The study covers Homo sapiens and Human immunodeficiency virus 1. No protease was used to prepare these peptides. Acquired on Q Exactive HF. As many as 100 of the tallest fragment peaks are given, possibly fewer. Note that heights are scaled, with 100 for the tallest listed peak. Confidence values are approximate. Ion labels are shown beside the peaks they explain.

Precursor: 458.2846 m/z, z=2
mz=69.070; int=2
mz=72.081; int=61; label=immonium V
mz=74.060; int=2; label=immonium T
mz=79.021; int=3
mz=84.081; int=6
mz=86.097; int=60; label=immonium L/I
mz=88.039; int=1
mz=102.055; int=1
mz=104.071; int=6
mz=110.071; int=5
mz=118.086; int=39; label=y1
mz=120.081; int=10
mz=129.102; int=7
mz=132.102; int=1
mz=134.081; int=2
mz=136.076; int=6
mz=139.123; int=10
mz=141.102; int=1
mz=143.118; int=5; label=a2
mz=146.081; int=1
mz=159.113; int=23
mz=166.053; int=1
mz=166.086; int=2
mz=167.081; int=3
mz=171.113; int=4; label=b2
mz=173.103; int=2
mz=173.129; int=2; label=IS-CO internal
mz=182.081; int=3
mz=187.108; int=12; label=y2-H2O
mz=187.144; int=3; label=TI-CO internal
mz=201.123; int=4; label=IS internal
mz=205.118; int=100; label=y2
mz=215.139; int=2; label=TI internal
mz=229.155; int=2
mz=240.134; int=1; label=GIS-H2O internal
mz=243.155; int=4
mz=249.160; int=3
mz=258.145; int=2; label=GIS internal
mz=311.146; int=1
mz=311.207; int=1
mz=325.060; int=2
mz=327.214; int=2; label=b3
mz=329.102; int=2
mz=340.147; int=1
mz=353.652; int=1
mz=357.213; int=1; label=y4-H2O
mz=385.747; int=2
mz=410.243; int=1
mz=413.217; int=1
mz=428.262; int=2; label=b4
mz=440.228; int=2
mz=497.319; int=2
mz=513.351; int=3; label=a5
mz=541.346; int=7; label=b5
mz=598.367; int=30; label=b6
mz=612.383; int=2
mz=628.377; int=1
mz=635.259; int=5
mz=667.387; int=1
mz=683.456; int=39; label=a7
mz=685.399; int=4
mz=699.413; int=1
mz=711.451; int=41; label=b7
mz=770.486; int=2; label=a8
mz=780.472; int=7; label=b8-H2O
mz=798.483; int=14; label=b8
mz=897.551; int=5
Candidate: VARTIGISV, 99%
Calculated mass: 914.5549 Da; Share of listed intensity explained: 76%; Bond coverage: 7 of 8; From protein: Large ribosomal subunit protein eL13 (RPL13, P26373); Organism: Homo sapiens; Order not shown by the fragments: V1-A2